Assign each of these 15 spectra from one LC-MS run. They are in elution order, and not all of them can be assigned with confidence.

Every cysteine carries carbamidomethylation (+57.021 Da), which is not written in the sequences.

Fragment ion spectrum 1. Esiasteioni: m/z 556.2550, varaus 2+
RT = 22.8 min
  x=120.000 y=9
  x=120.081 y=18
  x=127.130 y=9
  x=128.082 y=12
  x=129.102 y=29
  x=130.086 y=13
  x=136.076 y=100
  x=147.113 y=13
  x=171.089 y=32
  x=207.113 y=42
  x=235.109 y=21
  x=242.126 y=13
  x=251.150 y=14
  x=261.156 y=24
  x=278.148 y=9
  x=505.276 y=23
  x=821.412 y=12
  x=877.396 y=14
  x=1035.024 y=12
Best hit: YAEENPFNK (favoured)
Assignments:
* 136.076 = immonium Y
* 207.113 = a2+
* 129.102 = y1-H2O+
* 261.156 = y2+
* 505.276 = y4+
* 235.109 = b2+
* 120.081 = immonium F
* 877.396 = y7+
* 147.113 = y1+
* 130.086 = y1-NH3+

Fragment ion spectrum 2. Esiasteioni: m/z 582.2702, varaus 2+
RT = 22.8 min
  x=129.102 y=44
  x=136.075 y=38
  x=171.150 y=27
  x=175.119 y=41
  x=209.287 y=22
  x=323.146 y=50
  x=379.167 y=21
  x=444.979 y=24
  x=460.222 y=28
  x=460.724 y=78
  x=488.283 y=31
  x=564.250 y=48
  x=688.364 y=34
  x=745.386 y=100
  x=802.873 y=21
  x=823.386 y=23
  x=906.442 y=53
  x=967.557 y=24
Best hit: unknown

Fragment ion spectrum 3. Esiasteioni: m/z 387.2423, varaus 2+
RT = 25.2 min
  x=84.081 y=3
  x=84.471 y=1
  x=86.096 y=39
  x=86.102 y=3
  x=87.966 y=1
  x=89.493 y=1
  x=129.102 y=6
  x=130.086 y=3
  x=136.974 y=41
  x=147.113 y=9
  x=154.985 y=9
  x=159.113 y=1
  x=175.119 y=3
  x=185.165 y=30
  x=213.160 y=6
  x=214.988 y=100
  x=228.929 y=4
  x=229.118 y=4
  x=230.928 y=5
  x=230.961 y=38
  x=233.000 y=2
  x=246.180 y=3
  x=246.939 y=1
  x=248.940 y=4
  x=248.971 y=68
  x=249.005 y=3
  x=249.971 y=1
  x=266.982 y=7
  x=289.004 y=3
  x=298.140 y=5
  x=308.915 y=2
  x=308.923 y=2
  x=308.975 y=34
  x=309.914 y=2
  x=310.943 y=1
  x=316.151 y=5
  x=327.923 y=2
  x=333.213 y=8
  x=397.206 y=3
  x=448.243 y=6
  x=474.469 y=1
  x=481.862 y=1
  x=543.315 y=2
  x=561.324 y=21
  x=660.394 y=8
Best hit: LVLDSVK (probable)
Assignments:
* 86.096 = immonium L/I
* 185.165 = a2+
* 561.324 = y5+
* 147.113 = y1+
* 333.213 = y3+
* 660.394 = y6+
* 213.160 = b2+
* 448.243 = y4+
* 129.102 = y1-H2O+
* 316.151 = LDS internal
* 298.140 = LDS-H2O internal
* 84.081 = immonium K-NH3
* 246.180 = y2+
* 130.086 = y1-NH3+
* 543.315 = y5-H2O+

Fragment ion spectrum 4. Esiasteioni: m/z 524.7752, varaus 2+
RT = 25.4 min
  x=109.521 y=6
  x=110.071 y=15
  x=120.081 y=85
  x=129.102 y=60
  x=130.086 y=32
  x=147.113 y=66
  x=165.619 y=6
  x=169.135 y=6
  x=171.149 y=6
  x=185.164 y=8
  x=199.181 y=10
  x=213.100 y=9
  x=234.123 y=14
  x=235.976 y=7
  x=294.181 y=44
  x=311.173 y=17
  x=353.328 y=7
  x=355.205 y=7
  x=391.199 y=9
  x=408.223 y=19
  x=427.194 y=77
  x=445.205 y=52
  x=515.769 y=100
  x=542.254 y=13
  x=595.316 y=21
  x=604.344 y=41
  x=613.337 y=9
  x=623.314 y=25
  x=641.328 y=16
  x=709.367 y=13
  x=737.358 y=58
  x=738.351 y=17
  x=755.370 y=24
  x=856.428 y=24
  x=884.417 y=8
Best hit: not identified

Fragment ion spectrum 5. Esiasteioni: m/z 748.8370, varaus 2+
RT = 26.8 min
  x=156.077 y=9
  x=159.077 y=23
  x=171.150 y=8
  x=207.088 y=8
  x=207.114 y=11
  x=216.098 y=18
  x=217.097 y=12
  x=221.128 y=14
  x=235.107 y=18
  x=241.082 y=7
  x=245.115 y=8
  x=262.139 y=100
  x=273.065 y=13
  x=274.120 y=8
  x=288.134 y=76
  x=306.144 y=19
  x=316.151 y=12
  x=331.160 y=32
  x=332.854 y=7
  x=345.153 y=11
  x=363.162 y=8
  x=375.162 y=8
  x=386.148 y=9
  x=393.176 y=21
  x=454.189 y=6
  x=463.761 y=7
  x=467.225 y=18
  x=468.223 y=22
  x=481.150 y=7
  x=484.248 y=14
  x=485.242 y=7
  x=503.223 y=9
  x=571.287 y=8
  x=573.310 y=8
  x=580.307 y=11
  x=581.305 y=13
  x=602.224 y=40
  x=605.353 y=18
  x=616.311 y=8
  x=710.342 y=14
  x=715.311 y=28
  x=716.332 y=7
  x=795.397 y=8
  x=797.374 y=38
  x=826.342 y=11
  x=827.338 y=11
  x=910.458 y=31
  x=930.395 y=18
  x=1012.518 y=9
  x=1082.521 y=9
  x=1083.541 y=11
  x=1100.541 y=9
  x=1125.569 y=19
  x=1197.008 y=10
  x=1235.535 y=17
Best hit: not identified

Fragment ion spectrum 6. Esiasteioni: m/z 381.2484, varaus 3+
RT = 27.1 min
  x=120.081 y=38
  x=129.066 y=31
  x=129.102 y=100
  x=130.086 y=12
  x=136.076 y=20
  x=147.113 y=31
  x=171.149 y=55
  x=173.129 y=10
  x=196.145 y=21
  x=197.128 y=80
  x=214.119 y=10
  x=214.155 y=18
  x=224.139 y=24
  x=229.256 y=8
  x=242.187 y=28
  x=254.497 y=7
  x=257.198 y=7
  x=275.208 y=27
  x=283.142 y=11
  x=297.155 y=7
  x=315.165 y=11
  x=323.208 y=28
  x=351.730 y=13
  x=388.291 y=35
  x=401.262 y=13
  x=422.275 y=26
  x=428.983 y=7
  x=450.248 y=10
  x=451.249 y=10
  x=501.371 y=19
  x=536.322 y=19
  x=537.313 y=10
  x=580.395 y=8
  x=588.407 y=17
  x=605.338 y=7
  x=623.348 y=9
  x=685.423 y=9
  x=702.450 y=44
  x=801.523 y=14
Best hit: QIVVNSILKK (secure)
Assignments:
* 129.102 = y1-H2O+
* 702.450 = y6+
* 388.291 = y3+
* 147.113 = y1+
* 242.187 = LK internal
* 323.208 = b3-H2O+
* 275.208 = y2+
* 422.275 = b4-H2O+
* 224.139 = b2-H2O+
* 536.322 = b5-H2O+
* 501.371 = y4+
* 214.155 = a2+
* 588.407 = y5+
* 801.523 = y7+
* 401.262 = y7++
* 351.730 = y6++
* 130.086 = y1-NH3+
* 315.165 = NSI internal
* 214.119 = VN internal
* 685.423 = y6-NH3+
* 623.348 = b6-H2O+
* 257.198 = y2-H2O+
* 297.155 = NSI-H2O internal

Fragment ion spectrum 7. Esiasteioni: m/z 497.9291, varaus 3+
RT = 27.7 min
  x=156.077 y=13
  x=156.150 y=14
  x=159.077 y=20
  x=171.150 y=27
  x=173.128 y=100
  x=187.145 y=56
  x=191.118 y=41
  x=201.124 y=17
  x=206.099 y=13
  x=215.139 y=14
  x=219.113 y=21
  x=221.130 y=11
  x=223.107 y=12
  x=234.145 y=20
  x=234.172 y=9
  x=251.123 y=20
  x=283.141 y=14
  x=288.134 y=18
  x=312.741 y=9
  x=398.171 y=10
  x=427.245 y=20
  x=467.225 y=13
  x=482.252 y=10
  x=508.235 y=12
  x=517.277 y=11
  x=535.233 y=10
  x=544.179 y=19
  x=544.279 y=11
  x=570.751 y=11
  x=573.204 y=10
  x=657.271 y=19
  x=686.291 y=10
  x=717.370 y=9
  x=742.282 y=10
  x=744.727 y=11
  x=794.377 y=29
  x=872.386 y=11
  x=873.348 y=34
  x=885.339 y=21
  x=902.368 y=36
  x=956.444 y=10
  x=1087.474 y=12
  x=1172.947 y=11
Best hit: unknown

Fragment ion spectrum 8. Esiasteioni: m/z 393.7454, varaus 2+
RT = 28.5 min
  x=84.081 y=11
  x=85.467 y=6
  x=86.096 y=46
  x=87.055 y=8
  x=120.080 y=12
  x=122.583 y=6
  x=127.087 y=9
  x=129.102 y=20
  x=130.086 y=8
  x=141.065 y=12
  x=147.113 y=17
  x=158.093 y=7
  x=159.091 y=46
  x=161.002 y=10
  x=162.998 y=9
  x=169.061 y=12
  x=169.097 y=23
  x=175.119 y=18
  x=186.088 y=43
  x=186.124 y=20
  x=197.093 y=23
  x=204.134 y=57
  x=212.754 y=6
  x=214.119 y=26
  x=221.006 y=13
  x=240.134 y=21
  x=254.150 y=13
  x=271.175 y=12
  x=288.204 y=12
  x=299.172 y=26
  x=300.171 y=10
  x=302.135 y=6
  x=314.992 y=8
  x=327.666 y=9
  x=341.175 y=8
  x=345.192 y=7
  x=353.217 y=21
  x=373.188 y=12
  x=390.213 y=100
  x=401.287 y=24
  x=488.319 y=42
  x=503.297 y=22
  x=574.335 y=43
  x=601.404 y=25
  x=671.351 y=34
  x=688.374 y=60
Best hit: none found

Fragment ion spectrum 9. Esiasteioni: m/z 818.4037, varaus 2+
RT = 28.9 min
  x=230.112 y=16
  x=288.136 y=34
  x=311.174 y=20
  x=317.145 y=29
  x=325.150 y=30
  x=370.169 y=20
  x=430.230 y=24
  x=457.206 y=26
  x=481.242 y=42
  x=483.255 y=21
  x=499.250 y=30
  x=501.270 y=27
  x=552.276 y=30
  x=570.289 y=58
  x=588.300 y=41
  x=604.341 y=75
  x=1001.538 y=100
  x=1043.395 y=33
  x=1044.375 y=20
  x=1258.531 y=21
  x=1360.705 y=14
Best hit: not identified

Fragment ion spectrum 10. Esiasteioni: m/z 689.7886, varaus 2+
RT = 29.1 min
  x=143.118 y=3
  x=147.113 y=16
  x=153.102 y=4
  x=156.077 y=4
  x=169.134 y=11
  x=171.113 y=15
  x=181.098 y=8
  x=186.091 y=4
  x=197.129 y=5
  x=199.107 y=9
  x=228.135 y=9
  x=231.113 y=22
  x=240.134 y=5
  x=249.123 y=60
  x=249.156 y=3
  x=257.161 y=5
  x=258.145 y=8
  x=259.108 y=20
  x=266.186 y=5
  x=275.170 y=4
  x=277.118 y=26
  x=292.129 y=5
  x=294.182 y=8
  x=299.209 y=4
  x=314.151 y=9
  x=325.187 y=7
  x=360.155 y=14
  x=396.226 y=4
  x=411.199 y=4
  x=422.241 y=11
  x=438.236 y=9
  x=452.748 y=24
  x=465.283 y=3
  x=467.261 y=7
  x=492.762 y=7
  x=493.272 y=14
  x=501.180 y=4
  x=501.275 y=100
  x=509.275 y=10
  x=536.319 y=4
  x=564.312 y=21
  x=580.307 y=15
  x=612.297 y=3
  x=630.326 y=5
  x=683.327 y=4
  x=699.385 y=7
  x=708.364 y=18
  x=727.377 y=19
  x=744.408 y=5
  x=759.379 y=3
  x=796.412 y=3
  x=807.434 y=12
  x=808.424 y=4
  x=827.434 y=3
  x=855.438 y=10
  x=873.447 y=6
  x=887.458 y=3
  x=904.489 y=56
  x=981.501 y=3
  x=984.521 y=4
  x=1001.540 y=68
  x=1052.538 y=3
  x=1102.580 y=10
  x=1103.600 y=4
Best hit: unidentified
Seems to contain ions of: EFTPPVQAAYQK, charge 2, m/z 689.85; its peaks: y1+ 147.113, y2+ 275.170, b2+ 277.118, y3+ 438.236, y4+ 509.275, y5+ 580.307, y6+ 708.364, y7+ 807.434, y8+ 904.489, y9+ 1001.540

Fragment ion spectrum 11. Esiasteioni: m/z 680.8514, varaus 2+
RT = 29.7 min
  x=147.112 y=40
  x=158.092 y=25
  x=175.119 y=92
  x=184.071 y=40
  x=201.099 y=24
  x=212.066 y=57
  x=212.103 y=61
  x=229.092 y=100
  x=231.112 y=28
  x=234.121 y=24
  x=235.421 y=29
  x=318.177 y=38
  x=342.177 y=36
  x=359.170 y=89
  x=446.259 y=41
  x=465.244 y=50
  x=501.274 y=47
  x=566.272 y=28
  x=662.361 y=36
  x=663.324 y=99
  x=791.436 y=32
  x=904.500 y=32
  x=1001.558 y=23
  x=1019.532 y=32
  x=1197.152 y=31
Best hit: NNINNVNLFGNK (probable)
Assignments:
* 229.092 = b2+
* 212.066 = b2-NH3+
* 465.244 = y4+
* 147.112 = y1+
* 318.177 = y3+
* 342.177 = b3+
* 791.436 = y7+
* 1019.532 = y9+
* 201.099 = a2+

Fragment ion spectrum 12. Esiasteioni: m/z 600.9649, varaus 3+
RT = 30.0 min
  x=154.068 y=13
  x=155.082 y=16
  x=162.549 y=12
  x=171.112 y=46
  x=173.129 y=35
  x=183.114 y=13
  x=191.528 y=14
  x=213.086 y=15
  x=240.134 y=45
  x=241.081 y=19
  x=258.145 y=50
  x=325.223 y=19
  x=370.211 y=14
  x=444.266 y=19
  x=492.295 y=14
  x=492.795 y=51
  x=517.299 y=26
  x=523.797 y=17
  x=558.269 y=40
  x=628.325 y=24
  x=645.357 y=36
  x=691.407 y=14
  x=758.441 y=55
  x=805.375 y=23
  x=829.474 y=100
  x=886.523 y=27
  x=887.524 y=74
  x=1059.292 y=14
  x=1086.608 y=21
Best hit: unassigned

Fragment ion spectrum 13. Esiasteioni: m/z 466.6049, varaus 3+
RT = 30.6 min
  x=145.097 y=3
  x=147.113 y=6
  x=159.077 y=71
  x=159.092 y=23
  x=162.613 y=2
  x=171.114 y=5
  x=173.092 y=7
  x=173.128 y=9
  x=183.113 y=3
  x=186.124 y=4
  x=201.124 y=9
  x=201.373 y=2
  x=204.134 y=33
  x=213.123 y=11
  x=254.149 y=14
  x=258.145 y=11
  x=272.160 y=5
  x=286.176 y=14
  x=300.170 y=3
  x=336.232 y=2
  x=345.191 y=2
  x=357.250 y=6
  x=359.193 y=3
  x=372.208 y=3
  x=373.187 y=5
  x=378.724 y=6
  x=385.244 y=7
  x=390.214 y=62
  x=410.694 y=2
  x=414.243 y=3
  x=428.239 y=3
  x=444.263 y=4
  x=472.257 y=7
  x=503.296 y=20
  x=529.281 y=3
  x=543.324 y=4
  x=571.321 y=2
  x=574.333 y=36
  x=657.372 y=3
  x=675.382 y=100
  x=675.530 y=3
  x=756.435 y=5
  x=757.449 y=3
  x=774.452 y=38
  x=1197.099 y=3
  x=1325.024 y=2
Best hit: no reliable match

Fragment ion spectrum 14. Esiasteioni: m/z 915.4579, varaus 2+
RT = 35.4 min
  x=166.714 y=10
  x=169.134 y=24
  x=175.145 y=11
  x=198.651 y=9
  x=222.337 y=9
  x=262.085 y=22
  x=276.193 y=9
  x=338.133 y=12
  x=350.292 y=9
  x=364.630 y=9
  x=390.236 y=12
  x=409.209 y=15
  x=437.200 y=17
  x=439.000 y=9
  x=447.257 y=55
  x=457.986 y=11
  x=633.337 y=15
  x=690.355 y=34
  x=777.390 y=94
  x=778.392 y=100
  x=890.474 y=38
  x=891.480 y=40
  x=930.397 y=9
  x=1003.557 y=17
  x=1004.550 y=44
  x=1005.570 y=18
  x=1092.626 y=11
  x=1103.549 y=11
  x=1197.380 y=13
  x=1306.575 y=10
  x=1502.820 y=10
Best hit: unknown

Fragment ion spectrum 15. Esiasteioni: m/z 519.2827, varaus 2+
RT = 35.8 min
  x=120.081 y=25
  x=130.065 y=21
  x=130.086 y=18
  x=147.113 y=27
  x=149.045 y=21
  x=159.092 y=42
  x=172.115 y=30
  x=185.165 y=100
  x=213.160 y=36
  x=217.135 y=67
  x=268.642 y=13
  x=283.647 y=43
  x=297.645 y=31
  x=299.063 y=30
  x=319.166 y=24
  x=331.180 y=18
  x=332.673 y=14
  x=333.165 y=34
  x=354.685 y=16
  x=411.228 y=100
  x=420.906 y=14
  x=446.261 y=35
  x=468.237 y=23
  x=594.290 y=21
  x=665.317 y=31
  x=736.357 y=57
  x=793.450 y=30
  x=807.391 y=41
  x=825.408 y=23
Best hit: no peptide assigned

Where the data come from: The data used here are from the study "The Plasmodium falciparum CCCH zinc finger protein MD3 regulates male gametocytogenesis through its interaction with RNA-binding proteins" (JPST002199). The study asks how the CCCH zinc finger protein MD3 controls male gametocyte development in Plasmodium falciparum. Proximity labelling (BioID) of MD3 in gametocytes, followed by mass spectrometry of the biotinylated proteins, was used to map its interaction network. Experimental condition: organism: Plasmodium falciparum. The sample was digested using trypsin. The fragmentation method was HCD.